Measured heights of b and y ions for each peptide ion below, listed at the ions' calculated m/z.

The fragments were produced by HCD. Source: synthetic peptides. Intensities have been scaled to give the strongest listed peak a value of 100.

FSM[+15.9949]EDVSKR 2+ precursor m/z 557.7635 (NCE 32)
175.12,31 [y1]
235.11,19 [b2]
303.21,4 [y2]
367.20,2 [y6++]
382.14,5 [b3]
390.25,26 [y3]
440.71,60 [y7++]
484.23,100 [y8++]
489.31,37 [y4]
511.19,3 [b4]
604.34,47 [y5]
626.21,5 [b5]
733.38,78 [y6]
880.42,36 [y7]
967.45,24 [y8]

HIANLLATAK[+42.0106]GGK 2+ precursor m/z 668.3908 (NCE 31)
147.11,4 [y1]
204.13,5 [y2]
251.15,68 [b2]
261.16,15 [y3]
322.19,8 [b3]
431.26,19 [y4]
436.23,8 [b4]
502.30,12 [y5]
549.31,14 [b5]
603.35,21 [y6]
662.40,8 [b6]
674.38,27 [y7]
733.44,6 [b7]
787.47,25 [y8]
834.48,3 [b8]
900.55,10 [y9]
905.52,4 [b9]
1014.59,18 [y10]
1075.63,5 [b10]
1085.63,100 [y11]
1132.65,2 [b11]
1189.67,2 [b12]
1198.72,17 [y12]

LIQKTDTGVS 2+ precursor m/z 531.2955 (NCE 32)
106.05,49 [y1]
205.12,11 [y2]
227.18,34 [b2]
355.23,11 [b3]
429.24,4 [b8++]
579.26,3 [y6]
699.40,6 [b6]
707.36,19 [y7]
835.42,49 [y8]
857.47,100 [b8]
948.50,7 [y9]
956.54,9 [b9]

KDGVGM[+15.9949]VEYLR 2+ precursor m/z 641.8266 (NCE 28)
175.12,42 [y1]
244.13,78 [b2]
288.20,10 [y2]
301.15,15 [b3]
400.22,33 [b4]
442.22,3 [y7++]
451.27,37 [y3]
457.24,7 [b5]
577.78,6 [y10++]
580.31,33 [y4]
604.28,6 [b6]
679.38,36 [y5]
703.34,11 [b7]
826.41,12 [y6]
832.39,15 [b8]
883.43,100 [y7]
982.50,11 [y8]
995.45,7 [b9]
1039.52,74 [y9]
1108.53,11 [b10]
1154.55,86 [y10]

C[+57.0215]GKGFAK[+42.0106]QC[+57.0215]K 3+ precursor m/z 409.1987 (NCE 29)
147.11,46 [y1]
218.06,8 [b2]
218.10,2 [y3++]
275.63,5 [b5++]
303.16,23 [y4++]
307.14,83 [y2]
311.14,1 [b6++]
338.68,12 [y5++]
346.15,13 [b3]
396.20,7 [b7++]
403.18,15 [b4]
435.20,44 [y3]
460.23,2 [b8++]
504.77,8 [y8++]
533.28,16 [y9++]
550.24,47 [b5]
605.31,100 [y4]
621.28,71 [b6]
676.34,43 [y5]
791.39,9 [b7]
823.41,6 [y6]
880.43,26 [y7]

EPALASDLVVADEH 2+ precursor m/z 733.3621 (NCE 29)
156.08,47 [y1]
227.10,9 [b2]
285.12,35 [y2]
298.14,21 [b3]
400.15,42 [y3]
411.22,15 [b4]
471.18,85 [y4]
482.26,12 [b5]
528.25,1 [y10++]
569.29,2 [b6]
570.25,81 [y5]
584.80,2 [y11++]
668.84,11 [y13++]
669.32,42 [y6]
684.32,3 [b7]
782.40,25 [y7]
797.40,4 [b8]
896.47,4 [b9]
897.43,28 [y8]
984.46,100 [y9]
995.54,2 [b10]
1055.50,87 [y10]
1168.58,16 [y11]
1239.62,11 [y12]

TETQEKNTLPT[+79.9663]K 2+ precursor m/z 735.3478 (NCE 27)
147.11,10 [y1]
231.10,24 [b2]
332.15,9 [b3]
425.18,63 [y3]
589.25,13 [b5]
620.30,30 [y10++]
717.34,9 [b6]
753.35,10 [y6]
831.38,8 [b7]
881.45,11 [y7]
932.43,12 [b8]
1010.49,13 [y8]
1045.52,100 [b9]

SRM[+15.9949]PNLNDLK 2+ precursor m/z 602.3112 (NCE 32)
147.11,60 [y1]
260.20,100 [y2]
375.22,10 [y3]
391.18,10 [b3]
472.72,20 [b8++]
715.36,10 [b6]
813.45,20 [y7]
944.43,90 [b8]
1057.51,20 [b9]

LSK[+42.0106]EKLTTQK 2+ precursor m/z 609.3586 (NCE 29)
147.11,25 [y1]
201.12,13 [b2]
275.17,10 [y2]
371.23,6 [b3]
376.22,12 [y3]
472.28,3 [b8++]
477.27,16 [y4]
500.27,12 [b4]
509.30,48 [y8++]
536.31,5 [b9++]
552.82,100 [y9++]
590.35,15 [y5]
628.37,3 [b5]
718.45,19 [y6]
741.45,14 [b6]
842.50,13 [b7]
847.49,33 [y7]
943.55,9 [b8]
1017.59,13 [y8]
1071.60,16 [b9]
1104.63,8 [y9]